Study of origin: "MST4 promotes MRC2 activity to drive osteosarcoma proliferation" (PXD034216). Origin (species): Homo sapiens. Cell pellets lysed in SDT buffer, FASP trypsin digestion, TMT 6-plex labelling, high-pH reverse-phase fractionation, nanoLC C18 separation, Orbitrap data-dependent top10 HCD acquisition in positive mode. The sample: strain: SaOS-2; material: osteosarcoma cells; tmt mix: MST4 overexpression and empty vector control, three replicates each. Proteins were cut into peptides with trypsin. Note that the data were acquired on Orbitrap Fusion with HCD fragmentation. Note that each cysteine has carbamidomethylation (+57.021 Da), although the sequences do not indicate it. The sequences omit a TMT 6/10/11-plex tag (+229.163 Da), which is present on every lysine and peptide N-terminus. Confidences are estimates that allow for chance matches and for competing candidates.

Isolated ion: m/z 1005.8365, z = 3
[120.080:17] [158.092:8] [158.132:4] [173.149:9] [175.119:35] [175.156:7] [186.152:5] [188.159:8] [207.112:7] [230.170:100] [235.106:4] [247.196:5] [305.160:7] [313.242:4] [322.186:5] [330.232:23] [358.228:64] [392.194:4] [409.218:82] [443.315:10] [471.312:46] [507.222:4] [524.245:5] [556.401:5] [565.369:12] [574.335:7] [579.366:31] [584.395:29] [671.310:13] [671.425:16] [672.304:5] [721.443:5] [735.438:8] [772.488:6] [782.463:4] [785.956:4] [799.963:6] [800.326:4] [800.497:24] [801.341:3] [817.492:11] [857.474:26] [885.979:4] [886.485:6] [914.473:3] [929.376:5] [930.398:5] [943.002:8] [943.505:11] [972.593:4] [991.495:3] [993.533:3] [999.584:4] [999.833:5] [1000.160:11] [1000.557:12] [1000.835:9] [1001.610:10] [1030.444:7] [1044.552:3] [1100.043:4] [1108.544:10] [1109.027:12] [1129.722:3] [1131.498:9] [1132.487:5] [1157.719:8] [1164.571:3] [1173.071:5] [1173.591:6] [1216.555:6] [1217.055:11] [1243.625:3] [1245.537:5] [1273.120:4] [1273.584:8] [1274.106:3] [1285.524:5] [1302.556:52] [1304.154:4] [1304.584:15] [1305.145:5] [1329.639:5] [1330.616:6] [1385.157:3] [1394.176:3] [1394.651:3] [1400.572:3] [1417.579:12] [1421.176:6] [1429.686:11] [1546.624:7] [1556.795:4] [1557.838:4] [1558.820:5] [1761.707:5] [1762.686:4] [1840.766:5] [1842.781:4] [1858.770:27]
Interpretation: QLISEKPSQEDGNTTEEFDSFR
Match confidence: secure
Mods: only the fixed ones
Chemical formula: C124[13C]8H205N31[15N]2O47
Calculated mass: 3014.4875 Da
Error: +0.1 ppm
Matched intensity: 72%
Source protein: Guided entry of tail-anchored proteins factor CAMLG (CAMLG, P49069)
Organism: Homo sapiens
Order not fixed by the main ion series: E5-K6, S8-Q9, T15-E17
Interpreted peaks: 120.080: imm. F, 158.092: y1-NH3, 175.119: y1, 207.112: internal-SF-CO, 230.170: tag ion, 235.106: internal-SF, 305.160: y2-NH3, 322.186: y2, 330.232: a1, 358.228: b1, 392.194: y3-NH3, 409.218: y3, 443.315: a2, 471.312: b2, 507.222: y4-NH3, 524.245: y4, 556.401: a3, 574.335: internal-SEK, 579.366: b6^2, 584.395: b3, 671.310: y5, 671.425: b4, 735.438: b9^2, 782.463: b5-H2O, 799.963: b10^2, 857.474: b11^2, 885.979: b12^2, 886.485: b12^2 13C, 943.002: b13^2, 943.505: b13^2 13C, 993.533: b14^2, 999.833: precursor-H2O^3, 1000.160: precursor-NH3^3, 1030.444: y8, 1131.498: y9, 1157.719: b6, 1164.571: b17-NH3^2, 1216.555: y19^2, 1217.055: y19^2 13C, 1245.537: y10, 1285.524: y11-NH3, 1302.556: y11, 1304.154: b19^2, 1329.639: y21^2, 1400.572: y12-NH3, 1417.579: y12, 1421.176: b21^2, 1546.624: y13, 1761.707: y15, 1840.766: y16-H2O, 1858.770: y16